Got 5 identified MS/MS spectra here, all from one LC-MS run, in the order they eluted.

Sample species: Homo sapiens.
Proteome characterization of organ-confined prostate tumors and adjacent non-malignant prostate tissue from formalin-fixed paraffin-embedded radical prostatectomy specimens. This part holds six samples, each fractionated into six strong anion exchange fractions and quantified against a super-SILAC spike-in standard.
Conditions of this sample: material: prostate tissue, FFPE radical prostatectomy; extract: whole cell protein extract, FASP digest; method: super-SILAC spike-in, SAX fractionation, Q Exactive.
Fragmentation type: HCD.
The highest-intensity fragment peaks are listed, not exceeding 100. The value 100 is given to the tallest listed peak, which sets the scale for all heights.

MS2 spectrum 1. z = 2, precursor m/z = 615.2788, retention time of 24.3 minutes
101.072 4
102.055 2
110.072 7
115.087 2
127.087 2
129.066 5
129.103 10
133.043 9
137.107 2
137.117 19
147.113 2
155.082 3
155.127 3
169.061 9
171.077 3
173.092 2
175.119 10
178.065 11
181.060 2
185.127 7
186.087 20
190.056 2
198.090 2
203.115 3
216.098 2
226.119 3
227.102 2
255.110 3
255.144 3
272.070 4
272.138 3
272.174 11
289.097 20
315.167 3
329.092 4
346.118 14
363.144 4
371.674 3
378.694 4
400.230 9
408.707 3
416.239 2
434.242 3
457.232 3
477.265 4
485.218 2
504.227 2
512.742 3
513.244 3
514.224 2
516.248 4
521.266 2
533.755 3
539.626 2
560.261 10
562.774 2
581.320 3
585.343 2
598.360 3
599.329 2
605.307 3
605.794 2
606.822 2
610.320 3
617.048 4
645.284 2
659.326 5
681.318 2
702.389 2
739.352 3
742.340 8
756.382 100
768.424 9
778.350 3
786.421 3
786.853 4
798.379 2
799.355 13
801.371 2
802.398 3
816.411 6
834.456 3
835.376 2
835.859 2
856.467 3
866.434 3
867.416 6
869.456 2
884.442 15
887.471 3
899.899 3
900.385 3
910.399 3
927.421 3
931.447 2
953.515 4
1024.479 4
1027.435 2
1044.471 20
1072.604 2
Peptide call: GQC[Carbamidomethyl]QPVC[Carbamidomethyl]QPR
ID confidence: 0.99
Chemical formula: C48H80N18O16S2 | Protein: Nephronectin (NPNT, Q6UXI9) | Protein's organism: Homo sapiens
Fragment assignments: 101.072 (Imm-Q) | 133.043 (Imm-C(cam)) | 169.061 (b2-NH3) | 175.119 (y1) | 186.087 (b2) | 226.119 (internal-QP) | 255.144 (y2-NH3) | 272.174 (y2) | 289.097 (internal-QC[Carbamidomethyl]) | 329.092 (b3-NH3) | 346.118 (b3) | 378.694 (y6^2) | 400.230 (y3) | 485.218 (internal-C[Carbamidomethyl]QPV) | 514.224 (y8-NH3^2) | 560.261 (y4) | 659.326 (y5) | 739.352 (y6-NH3) | 756.382 (y6) | 867.416 (y7-NH3) | 884.442 (y7) | 1044.471 (y8)

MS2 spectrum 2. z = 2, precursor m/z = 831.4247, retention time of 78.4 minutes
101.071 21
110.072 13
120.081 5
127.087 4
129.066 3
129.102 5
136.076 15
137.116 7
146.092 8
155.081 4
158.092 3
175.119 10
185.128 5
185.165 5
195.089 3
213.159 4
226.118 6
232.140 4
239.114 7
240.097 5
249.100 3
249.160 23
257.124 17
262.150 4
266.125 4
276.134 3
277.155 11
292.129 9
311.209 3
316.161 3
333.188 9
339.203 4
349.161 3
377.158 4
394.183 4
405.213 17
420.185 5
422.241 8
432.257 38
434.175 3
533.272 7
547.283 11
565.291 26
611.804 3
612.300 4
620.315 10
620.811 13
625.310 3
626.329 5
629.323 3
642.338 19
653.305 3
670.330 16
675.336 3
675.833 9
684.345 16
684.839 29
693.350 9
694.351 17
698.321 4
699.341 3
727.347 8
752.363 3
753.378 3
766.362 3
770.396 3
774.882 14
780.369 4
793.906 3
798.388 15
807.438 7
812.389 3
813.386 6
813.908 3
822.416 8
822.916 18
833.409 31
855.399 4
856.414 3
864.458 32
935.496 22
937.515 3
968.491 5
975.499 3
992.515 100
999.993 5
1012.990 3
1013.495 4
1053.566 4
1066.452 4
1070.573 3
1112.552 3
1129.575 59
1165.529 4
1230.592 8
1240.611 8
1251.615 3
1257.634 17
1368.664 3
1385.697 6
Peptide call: LYQQHGAGLFDVTRG
ID confidence: 0.99
Chemical formula: C74H112N22O22 | Protein: Tripeptidyl-peptidase 1 (TPP1, O14773) | Protein's organism: Homo sapiens
Fragment assignments: 101.071 (Imm-Q) | 110.072 (Imm-H) | 120.081 (Imm-F) | 129.066 (internal-GA) | 136.076 (Imm-Y) | 195.089 (internal-HG) | 232.140 (y2) | 249.160 (a2) | 257.124 (internal-QQ) | 266.125 (internal-QH) | 277.155 (b2) | 292.129 (internal-YQ) | 316.161 (y3-NH3) | 333.188 (y3) | 394.183 (internal-QQH) | 405.213 (b3) | 420.185 (internal-YQQ) | 432.257 (y4) | 533.272 (b4) | 547.283 (y5) | 565.291 (y11^2) | 620.315 (y12-H2O^2) | 620.811 (y12-NH3^2) | 629.323 (y12^2) | 642.338 (a5) | 653.305 (b5-NH3) | 670.330 (b5) | 684.345 (y13-H2O^2) | 684.839 (y13-NH3^2) | 693.350 (y13^2) | 694.351 (y6) | 727.347 (b6) | 766.362 (y14-NH3^2) | 770.396 (a7) | 774.882 (y14^2) | 793.906 (b14^2) | 798.388 (b7) | 807.438 (y7) | 822.416 (p-H2O^2) | 822.916 (p-NH3^2) | 864.458 (y8) | 935.496 (y9) | 968.491 (b9) | 975.499 (y10-NH3) | 992.515 (y10) | 1112.552 (y11-NH3) | 1129.575 (y11) | 1230.592 (b11) | 1240.611 (y12-NH3) | 1257.634 (y12) | 1368.664 (y13-NH3) | 1385.697 (y13)

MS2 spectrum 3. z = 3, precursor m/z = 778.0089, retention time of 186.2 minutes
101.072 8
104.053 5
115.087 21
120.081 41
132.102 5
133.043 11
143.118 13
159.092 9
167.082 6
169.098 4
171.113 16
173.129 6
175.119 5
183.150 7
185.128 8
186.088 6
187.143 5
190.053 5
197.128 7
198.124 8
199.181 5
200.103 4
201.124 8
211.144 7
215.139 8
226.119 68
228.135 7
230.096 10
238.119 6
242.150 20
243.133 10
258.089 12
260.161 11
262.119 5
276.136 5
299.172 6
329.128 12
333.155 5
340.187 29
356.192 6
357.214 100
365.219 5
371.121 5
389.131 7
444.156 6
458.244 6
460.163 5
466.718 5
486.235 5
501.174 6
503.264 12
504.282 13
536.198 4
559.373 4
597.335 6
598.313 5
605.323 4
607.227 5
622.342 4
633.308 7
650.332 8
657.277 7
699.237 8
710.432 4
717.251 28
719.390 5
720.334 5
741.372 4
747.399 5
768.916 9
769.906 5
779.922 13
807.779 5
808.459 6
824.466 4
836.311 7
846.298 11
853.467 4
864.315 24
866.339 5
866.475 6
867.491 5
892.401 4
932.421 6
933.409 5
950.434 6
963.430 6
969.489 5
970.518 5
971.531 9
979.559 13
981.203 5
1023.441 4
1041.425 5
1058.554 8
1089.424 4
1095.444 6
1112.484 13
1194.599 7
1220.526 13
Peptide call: AVANFFSGSC[Carbamidomethyl]APC[Carbamidomethyl]ADGTDFPQL
ID confidence: 0.99
Chemical formula: C101H146N26O34S2 | Protein: Serotransferrin (TF, P02787) | Protein's organism: Homo sapiens
Fragment assignments: 101.072 (Imm-Q) | 120.081 (Imm-F) | 132.102 (y1) | 133.043 (Imm-C(cam)) | 143.118 (a2) | 171.113 (b2) | 242.150 (b3) | 243.133 (y2-NH3) | 260.161 (y2) | 329.128 (internal-C[Carbamidomethyl]AP) | 333.155 (internal-ANF) | 340.187 (y3-NH3) | 356.192 (b4) | 357.214 (y3) | 389.131 (internal-DGTD) | 444.156 (internal-PC[Carbamidomethyl]AD) | 486.235 (b5-NH3) | 501.174 (internal-PC[Carbamidomethyl]ADG) | 503.264 (b5) | 504.282 (y4) | 633.308 (b6-NH3) | 650.332 (b6) | 720.334 (b7-NH3) | 892.401 (y8) | 1023.441 (b10-H2O) | 1112.484 (b11) | 1220.526 (y11)

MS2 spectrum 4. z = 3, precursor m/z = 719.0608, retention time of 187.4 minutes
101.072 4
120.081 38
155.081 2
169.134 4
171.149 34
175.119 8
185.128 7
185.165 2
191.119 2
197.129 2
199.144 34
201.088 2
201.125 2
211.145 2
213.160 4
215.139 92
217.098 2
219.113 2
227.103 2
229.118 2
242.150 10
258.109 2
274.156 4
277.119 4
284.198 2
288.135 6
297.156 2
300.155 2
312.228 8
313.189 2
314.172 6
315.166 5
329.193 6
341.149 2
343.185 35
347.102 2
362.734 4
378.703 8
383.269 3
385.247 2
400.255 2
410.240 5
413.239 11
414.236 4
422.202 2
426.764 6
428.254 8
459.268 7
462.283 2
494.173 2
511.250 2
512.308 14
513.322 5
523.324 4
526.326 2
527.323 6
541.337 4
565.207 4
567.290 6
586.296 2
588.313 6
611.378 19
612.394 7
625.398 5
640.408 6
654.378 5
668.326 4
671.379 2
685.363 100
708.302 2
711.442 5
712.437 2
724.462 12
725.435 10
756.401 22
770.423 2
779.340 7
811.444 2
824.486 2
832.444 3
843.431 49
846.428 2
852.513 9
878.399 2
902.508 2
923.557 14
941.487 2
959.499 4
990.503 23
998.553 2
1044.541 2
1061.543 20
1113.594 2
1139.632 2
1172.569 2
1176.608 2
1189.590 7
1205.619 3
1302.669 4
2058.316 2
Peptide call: [Carbamyl]-AKVVLAEVIQAFSAPENAVR
ID confidence: 0.90
Chemical formula: C96H159N27O29 | Protein: Protein C10 (C12orf57, Q99622) | Protein's organism: Homo sapiens
Fragment assignments: 101.072 (Imm-Q) | 120.081 (Imm-F) | 171.149 (internal-VV-CO) | 175.119 (y1) | 185.128 (internal-LA) | 185.165 (internal-VL-CO) | 191.119 (internal-AF-CO) | 199.144 (internal-VV) | 201.088 (internal-AE) | 201.125 (internal-EV-CO) | 213.160 (internal-VL) | 219.113 (internal-AF) | 227.103 (internal-PE) | 229.118 (internal-EV) | 242.150 (internal-IQ) | 284.198 (internal-VLA) | 300.155 (internal-AEV) | 312.228 (internal-VVL) | 313.189 (internal-IQA) | 314.172 (internal-LAE) | 343.185 (y6^2) | 378.703 (y7^2) | 413.239 (internal-VLAE) | 459.268 (y4) | 511.250 (internal-PENAV) | 586.296 (y11-H2O^2) | 588.313 (y5) | 625.398 (b6) | 685.363 (y6) | 756.401 (y7) | 843.431 (y8) | 990.503 (y9) | 1061.543 (y10) | 1172.569 (y11-NH3) | 1189.590 (y11) | 1302.669 (y12)

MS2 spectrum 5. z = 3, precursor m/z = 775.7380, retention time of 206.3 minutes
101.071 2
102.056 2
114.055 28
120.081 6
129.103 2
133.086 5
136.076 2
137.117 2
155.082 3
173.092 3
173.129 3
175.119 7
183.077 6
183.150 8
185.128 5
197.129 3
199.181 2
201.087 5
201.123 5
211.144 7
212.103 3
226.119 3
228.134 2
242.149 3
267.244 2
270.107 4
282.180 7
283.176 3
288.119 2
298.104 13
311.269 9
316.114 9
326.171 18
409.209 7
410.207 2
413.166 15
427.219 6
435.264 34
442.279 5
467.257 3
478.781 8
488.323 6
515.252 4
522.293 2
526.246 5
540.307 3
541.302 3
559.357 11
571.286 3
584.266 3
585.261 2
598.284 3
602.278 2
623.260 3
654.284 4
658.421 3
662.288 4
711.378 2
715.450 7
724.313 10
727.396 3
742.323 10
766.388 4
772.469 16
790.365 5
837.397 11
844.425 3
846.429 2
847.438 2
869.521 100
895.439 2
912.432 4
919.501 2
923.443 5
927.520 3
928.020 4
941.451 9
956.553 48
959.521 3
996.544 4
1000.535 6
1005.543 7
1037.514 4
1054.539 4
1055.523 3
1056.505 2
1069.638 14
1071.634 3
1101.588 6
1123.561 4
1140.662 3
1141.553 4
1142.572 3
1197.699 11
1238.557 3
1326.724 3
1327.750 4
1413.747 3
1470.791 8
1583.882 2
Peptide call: [Acetyl]-ASDPLDTLGSEGALSPGGVASLLR
ID confidence: 0.99
Chemical formula: C99H165N27O37
Fragment assignments: 102.056 (Imm-E) | 114.055 (b1) | 155.082 (internal-PG) | 173.092 (a2) | 173.129 (internal-LS-CO) | 175.119 (y1) | 183.077 (b2-H2O) | 183.150 (internal-PL-CO) | 185.128 (internal-AL) | 201.087 (b2) | 201.123 (internal-LS) | 211.144 (internal-PL) | 212.103 (internal-PGG) | 228.134 (internal-GVA) | 242.149 (internal-GAL) | 288.119 (a3) | 298.104 (b3-H2O) | 316.114 (b3) | 326.171 (internal-DPL) | 413.166 (b4) | 427.219 (internal-PLDT) | 435.264 (y9^2) | 478.781 (y10^2) | 488.323 (y4) | 526.246 (b5) | 540.307 (internal-PLDTL) | 559.357 (y5) | 623.260 (b6-H2O) | 658.421 (y6) | 715.450 (y7) | 724.313 (b7-H2O) | 727.396 (y16-NH3^2) | 742.323 (b7) | 772.469 (y8) | 837.397 (b8-H2O) | 869.521 (y9) | 912.432 (b9) | 956.553 (y10) | 996.544 (y21-H2O^2) | 1005.543 (y21^2) | 1054.539 (y22-NH3^2) | 1069.638 (y11) | 1140.662 (y12) | 1197.699 (y13) | 1238.557 (b13-H2O) | 1326.724 (y14) | 1413.747 (y15) | 1470.791 (y16) | 1583.882 (y17)